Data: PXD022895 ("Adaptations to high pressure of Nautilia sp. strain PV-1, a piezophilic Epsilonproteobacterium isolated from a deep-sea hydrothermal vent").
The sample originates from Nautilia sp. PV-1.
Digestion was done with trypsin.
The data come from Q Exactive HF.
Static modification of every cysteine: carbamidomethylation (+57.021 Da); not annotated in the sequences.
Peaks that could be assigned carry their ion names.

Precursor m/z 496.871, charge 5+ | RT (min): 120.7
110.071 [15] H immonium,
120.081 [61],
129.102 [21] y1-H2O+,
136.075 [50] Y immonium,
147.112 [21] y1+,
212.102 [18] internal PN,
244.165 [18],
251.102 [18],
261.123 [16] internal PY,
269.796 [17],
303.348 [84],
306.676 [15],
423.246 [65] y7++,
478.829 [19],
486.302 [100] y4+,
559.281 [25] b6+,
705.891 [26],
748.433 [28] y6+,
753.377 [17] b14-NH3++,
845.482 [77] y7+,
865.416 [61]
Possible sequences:
- KSAANSVIWHIGEEIPYVPNKK (60%)
Measured neutral mass: 2479.319 Da